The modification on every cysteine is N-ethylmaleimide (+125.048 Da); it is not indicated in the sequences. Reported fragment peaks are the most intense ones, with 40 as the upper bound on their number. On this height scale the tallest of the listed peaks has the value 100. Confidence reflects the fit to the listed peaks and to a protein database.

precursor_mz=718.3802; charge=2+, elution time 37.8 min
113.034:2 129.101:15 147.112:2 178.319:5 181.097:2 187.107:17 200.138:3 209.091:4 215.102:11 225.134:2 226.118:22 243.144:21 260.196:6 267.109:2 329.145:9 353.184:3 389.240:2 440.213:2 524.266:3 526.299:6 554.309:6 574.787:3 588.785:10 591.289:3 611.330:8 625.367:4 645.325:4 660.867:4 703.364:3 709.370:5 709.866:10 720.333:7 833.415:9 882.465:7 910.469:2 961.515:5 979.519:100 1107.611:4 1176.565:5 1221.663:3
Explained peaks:
147.11 y1
260.20 y2
389.24 y3
526.30 y4
625.37 y5
882.47 y8
979.52 y9
1107.61 y10
554.31 y10 2+
1221.66 y11
611.33 y11 2+
660.87 y12 2+
215.10 b2
329.15 b3
910.47 b9
524.27 b10 2+
1176.57 b11
588.79 b11 2+
645.33 b12 2+
129.10 y1-H2O
961.52 y9-H2O
440.21 b4-NH3
187.11 a2
709.37 p-H2O 2+
709.87 p-NH3 2+
226.12 PGA internal
243.14 NK internal
267.11 HE internal
591.29 PGAEVH internal
Candidate: DVNKPGAEVHELK
How sure: 99%
Theoretical neutral mass: 1434.7467 Da
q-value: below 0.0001
Precursor neutral mass: 1434.746 Da
Specificity: one end was not made by the enzyme

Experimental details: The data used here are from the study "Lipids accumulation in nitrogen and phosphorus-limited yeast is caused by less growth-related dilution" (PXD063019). The study's record names Yarrowia lipolytica and Rhodotorula toruloides. Sample conditions: strain: IFO0880; material: cells; method: label-free data-dependent acquisition, Orbitrap Fusion Lumos. Peptides were generated by digestion with trypsin. The spectra were recorded with HCD fragmentation.